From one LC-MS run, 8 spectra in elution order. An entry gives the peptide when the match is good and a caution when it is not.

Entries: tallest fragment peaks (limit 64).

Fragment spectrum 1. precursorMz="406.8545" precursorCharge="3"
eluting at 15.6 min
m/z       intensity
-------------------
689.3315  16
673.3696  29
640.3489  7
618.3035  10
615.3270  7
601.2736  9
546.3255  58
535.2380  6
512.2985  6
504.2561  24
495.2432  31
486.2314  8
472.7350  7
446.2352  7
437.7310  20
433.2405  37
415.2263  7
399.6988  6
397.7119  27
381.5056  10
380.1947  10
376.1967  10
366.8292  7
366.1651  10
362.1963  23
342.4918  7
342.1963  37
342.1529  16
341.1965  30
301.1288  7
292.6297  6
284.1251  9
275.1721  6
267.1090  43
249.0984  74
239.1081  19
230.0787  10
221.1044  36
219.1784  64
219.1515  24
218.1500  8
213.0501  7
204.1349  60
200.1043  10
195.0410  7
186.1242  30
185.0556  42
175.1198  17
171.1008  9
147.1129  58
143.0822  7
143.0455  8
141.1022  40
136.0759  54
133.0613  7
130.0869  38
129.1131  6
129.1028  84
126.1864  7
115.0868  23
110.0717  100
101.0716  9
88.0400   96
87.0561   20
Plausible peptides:
- DNDK(+57.02)ANYHGK, probability 75%
Fragment annotation: [(147.1129, "y1"), (204.1349, "y2"), (341.1965, "y3"), (171.1008, "y3²⁺"), (504.2561, "y4"), (618.3035, "y5"), (689.3315, "y6"), (437.7310, "y7²⁺"), (495.2432, "y8²⁺"), (230.0787, "b2"), (301.1288, "b5²⁺"), (129.1028, "y1-H2O"), (130.0869, "y1-NH3"), (186.1242, "y2-H2O"), (601.2736, "y5-NH3"), (486.2314, "y8-H2O²⁺"), (213.0501, "b2-NH3"), (88.0400, "a1"), (87.0561, "N immonium"), (110.0717, "H immonium"), (136.0759, "Y immonium")]

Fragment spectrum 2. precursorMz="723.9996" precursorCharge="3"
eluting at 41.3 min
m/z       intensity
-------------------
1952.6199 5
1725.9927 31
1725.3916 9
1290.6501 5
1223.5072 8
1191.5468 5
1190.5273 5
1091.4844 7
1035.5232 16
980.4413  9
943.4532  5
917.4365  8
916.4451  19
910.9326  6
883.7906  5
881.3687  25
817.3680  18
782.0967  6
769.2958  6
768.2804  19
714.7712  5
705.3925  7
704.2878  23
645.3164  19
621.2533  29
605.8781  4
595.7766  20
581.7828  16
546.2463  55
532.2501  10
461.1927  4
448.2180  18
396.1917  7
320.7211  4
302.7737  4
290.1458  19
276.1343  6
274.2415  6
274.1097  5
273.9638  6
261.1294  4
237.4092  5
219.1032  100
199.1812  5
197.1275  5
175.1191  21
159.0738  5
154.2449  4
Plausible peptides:
- GIDHRPN(+0.98)GNEVVIM(+15.99)SEDDR, probability 80%
Fragment annotation: [(175.1191, "y1"), (290.1458, "y2"), (621.2533, "y5"), (768.2804, "y6"), (881.3687, "y7"), (980.4413, "y8"), (396.1917, "b7²⁺"), (1091.4844, "b10"), (546.2463, "b10²⁺"), (595.7766, "b11²⁺"), (645.3164, "b12²⁺"), (704.2878, "y6-CH4SO"), (817.3680, "y7-CH4SO"), (1190.5273, "y10-H2O")]

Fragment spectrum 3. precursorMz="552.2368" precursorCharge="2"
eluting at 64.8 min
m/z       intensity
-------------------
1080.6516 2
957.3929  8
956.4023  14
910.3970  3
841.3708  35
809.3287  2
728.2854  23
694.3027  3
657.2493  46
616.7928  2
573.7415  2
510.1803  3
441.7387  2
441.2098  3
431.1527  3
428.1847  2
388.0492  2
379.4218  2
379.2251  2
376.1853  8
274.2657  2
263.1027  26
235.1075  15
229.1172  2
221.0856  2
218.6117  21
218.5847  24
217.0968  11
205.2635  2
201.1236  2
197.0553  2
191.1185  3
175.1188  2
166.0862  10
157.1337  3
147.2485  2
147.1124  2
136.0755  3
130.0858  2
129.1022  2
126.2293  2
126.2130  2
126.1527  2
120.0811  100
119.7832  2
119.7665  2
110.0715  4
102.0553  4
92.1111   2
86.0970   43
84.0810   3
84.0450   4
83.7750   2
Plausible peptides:
- FDLAPENEF plus a sodium ion in place of a proton (+21.982 Da), site not determined, probability 90%
Fragment annotation: [(166.0862, "y1"), (431.1527, "y3"), (657.2493, "y5"), (728.2854, "y6"), (841.3708, "y7"), (956.4023, "y8"), (263.1027, "b2"), (376.1853, "b3"), (235.1075, "a2"), (201.1236, "internal DL-CO"), (229.1172, "internal DL"), (84.0450, "E-H2O immonium"), (86.0970, "L/I immonium"), (102.0553, "E immonium"), (120.0811, "F immonium")]

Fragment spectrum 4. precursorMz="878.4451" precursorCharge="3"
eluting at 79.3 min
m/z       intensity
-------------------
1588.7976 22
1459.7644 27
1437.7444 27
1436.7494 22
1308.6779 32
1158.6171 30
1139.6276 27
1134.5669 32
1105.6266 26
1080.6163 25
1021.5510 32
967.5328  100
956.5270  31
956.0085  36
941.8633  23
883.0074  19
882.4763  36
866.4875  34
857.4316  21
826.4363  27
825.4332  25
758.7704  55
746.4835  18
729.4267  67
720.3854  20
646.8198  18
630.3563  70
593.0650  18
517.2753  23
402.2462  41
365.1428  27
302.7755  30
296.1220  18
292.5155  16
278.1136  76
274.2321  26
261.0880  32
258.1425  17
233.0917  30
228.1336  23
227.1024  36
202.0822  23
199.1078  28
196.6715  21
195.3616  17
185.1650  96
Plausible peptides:
- YNSPEMFLNVQNN(+0.98)ITHVLDQVR via the M+1 peak, probability 35%
- YNSPEMFLNVQN(+0.98)NITHVLDQVR via the M+1 peak, probability 30%
- YNSPEMFLNVQ(+0.98)NNITHVLDQVR via the M+1 peak, probability 10%
- YNSPEMFLN(+0.98)VQNNITHVLDQVR via the M+1 peak, probability 10%
Fragment annotation for the leading candidate: [(402.2462, "y3"), (517.2753, "y4"), (630.3563, "y5"), (729.4267, "y6"), (866.4875, "y7"), (967.5328, "y8"), (1080.6163, "y9"), (1437.7444, "y12"), (882.4763, "y15²⁺"), (956.0085, "y16²⁺"), (1134.5669, "y19²⁺"), (278.1136, "b2"), (365.1428, "b3"), (261.0880, "b2-NH3"), (199.1078, "internal PE-CO"), (202.0822, "internal NS"), (227.1024, "internal PE"), (228.1336, "internal LN")]

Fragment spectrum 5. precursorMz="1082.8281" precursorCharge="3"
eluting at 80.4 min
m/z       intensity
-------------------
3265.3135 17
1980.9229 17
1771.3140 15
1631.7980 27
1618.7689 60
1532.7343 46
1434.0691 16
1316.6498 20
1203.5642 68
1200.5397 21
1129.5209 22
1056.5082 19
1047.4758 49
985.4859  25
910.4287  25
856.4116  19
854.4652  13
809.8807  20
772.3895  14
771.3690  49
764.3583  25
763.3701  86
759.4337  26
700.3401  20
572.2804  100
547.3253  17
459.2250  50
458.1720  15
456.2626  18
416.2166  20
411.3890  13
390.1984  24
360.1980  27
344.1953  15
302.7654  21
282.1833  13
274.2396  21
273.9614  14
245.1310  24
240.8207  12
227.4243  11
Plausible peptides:
- IAPVFDC(+57.02)WFESGSMPFAQQHFPFENEK via the M+1 peak, probability 90%
Fragment annotation: [(390.1984, "y3"), (763.3701, "y6"), (910.4287, "y7"), (1047.4758, "y8"), (1618.7689, "y13"), (809.8807, "y13²⁺"), (1980.9229, "y17"), (282.1833, "b3"), (344.1953, "internal PVF"), (459.2250, "internal PVFD"), (572.2804, "internal PFAQQ")]

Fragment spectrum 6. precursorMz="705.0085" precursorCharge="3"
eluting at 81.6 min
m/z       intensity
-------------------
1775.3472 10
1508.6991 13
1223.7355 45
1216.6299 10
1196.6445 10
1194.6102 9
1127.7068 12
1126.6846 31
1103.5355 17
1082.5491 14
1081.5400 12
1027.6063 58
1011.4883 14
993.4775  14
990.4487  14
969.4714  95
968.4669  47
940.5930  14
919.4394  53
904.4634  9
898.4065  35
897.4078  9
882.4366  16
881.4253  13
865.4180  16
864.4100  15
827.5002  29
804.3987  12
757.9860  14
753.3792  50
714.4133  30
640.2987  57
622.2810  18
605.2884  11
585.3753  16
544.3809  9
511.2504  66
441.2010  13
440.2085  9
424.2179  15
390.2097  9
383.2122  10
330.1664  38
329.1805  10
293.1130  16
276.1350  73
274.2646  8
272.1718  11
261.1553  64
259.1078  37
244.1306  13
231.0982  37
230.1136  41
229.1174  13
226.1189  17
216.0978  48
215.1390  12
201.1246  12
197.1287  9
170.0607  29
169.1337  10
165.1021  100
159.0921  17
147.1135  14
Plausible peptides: not identified

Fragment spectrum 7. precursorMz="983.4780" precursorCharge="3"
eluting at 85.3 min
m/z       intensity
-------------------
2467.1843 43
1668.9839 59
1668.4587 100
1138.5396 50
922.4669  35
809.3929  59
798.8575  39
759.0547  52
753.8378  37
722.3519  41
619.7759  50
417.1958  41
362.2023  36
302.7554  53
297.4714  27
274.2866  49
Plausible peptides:
- EGLEM(+15.99)IASENFTSVAVLESLSSC(+57.02)LTNK via the M+3 peak, probability 35%
- EGLEM(+15.99)IASEN(+0.98)FTSVAVLESLSSC(+57.02)LTNK via the M+2 peak, probability 25%
Fragment annotation for the leading candidate: [(362.2023, "y3"), (722.3519, "y6"), (809.3929, "y7"), (922.4669, "y8"), (1138.5396, "y10"), (417.1958, "internal ESLS")]

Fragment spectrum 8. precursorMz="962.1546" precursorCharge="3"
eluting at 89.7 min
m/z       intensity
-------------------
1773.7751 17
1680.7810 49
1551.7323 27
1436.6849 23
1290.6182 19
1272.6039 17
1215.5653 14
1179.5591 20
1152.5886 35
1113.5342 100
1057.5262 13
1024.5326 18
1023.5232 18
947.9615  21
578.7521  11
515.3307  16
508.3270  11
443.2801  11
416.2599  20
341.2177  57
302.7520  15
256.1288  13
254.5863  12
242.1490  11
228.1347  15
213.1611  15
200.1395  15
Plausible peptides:
- LVQLGFPSFTLEDFHETFMEVIQR via the M+1 peak, probability 99%
Fragment annotation: [(416.2599, "y3"), (515.3307, "y4"), (1023.5232, "y8"), (1152.5886, "y9"), (1436.6849, "y11"), (1551.7323, "y12"), (1680.7810, "y13"), (947.9615, "y15²⁺"), (1113.5342, "y18²⁺"), (1215.5653, "y20²⁺"), (213.1611, "b2"), (341.2177, "b3"), (1272.6039, "y10-NH3"), (200.1395, "internal VQ-CO"), (228.1347, "internal VQ"), (242.1490, "internal QL"), (1024.5326, "y8 iso1")]

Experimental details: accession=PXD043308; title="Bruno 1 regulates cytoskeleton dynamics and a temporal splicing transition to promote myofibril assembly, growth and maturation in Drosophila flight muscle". Organism of origin: Drosophila melanogaster. Conditions of this sample: material: flight muscle. Digested with trypsin. Fragmentation: HCD; instrument: Q Exactive HF.